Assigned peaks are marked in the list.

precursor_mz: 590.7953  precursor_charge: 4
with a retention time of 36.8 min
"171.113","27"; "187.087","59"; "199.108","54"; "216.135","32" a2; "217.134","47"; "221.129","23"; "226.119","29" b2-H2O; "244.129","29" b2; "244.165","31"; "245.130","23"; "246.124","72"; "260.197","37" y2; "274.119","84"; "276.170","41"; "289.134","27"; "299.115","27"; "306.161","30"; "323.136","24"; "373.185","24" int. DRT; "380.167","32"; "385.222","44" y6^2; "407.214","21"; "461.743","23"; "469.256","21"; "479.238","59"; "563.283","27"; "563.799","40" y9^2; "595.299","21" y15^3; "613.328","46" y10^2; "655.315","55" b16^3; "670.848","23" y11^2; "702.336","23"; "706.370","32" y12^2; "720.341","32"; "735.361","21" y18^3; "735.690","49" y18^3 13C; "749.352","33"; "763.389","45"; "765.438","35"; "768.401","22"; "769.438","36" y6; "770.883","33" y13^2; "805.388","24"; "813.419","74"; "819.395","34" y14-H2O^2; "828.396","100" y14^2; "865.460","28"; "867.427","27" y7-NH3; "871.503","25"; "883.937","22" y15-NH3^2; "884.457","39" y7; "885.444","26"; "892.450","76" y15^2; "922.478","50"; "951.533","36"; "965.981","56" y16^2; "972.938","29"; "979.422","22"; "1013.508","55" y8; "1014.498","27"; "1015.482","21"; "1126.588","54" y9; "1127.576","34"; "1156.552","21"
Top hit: (cam)-VSWFKDEADVLEDDRTHIK
Match probability: 0.80
Alternative assignments: none of these [0.20]
Precursor neutral mass: 2359.152 Da

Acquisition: Sample species: Sus scrofa domesticus. Sample conditions: material: decellularized heart extracellular matrix hydrogel. The digesting enzyme was trypsin. Instrument = Q Exactive HF; fragmentation = HCD.